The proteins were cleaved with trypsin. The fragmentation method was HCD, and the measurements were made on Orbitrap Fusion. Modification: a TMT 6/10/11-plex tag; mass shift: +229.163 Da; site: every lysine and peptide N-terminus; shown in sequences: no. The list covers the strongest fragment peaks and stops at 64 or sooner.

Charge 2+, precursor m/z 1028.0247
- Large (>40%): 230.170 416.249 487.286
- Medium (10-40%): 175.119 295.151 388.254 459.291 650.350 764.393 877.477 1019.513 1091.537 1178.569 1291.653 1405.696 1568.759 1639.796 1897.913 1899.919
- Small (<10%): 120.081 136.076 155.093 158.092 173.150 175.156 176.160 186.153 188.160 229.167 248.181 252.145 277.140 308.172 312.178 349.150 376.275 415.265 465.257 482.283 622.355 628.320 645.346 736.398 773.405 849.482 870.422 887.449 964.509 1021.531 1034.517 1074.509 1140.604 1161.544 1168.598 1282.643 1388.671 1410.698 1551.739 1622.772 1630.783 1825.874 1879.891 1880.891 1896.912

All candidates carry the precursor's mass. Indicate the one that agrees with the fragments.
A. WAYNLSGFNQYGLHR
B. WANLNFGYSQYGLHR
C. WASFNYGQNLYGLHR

The peptide is WAYNLSGFNQYGLHR (A). b and y ion matches: 24 for A, 13 for B and 11 for C.

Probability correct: 0.99
Peak assignments: 120.081 [F immonium], 136.076 [Y immonium], 158.092 [y1-NH3+], 175.119 [y1+], 230.170 [cleaved tag], 295.151 [y2-NH3+], 308.172 [internal GLH], 312.178 [y2+], 349.150 [internal AYN], 388.254 [a1+], 416.249 [b1+], 459.291 [a2+], 465.257 [y4-NH3+], 482.283 [y4+], 487.286 [b2+], 622.355 [a3+], 628.320 [y5-NH3+], 645.346 [y5+], 650.350 [b3+], 736.398 [a4+], 764.393 [b4+], 773.405 [y6+], 849.482 [a5+], 870.422 [y7-NH3+], 877.477 [b5+], 887.449 [y7+], 964.509 [b6+], 1019.513 [p-NH3++], 1021.531 [b7+], 1034.517 [y8+], 1074.509 [y9-NH3+], 1091.537 [y9+], 1140.604 [a8+], 1161.544 [y10-NH3+], 1168.598 [b8+], 1178.569 [y10+], 1282.643 [b9+], 1291.653 [y11+], 1388.671 [y12-NH3+], 1405.696 [y12+], 1410.698 [b10+], 1551.739 [y13-NH3+], 1568.759 [y13+], 1622.772 [y14-NH3+], 1630.783 [b12+], 1639.796 [y14+]